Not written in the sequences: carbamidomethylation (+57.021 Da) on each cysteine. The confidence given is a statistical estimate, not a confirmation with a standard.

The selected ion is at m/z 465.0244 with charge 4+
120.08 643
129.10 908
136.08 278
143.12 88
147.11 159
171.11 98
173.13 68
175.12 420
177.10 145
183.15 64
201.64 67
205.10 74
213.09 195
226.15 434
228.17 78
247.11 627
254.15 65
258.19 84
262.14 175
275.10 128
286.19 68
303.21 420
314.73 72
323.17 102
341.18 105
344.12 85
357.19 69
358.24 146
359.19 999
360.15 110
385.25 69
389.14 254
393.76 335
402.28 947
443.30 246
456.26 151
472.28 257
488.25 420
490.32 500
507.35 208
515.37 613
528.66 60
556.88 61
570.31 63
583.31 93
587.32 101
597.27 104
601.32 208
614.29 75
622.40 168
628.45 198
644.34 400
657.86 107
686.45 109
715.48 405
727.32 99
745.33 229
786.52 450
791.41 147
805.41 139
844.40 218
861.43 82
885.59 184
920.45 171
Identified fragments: 136.08: imm Y | 143.12: internal VA-CO | 171.11: internal VA | 175.12: y1 | 201.64: y3++ | 226.15: internal PK | 228.17: internal VK | 247.11: a2 | 258.19: y4++ | 275.10: b2 | 286.19: y2-NH3 | 303.21: y2 | 314.73: y5++ | 357.19: internal PKM | 358.24: y6++ | 385.25: y3-NH3 | 389.14: b3 | 393.76: y7++ | 402.28: y3 | 443.30: y8++ | 456.26: internal PKMV | 490.32: y13+++ | 507.35: y9++ | 515.37: y4 | 556.88: y10++ | 597.27: b5-NH3 | 614.29: b5 | 622.40: y11++ | 628.45: y5 | 686.45: y12++ | 715.48: y6 | 727.32: b6-H2O | 745.33: b6 | 786.52: y7 | 844.40: b7 | 885.59: y8
Sequence: [Gln->pyro-Glu]-QYNPKMVKVASLLVKR
Assignment confidence: 0.99
Modifications: cyclisation to pyroglutamate on the N-terminus | Chemical formula: C85H145N23O21S | Theoretical neutral mass: 1856.0706 Da | Precursor error: -1.1 ppm | Bond coverage: 14 of 15 | Protein: Hypoxanthine-guanine phosphoribosyltransferase (HPRT1, P00492) | Position in protein: 152-167 | Protein's organism: Homo sapiens | Observed mass: 1856.068 Da

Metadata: The sample was taken from Homo sapiens. Proteins were cut into peptides with trypsin. Which fragmentation method? HCD.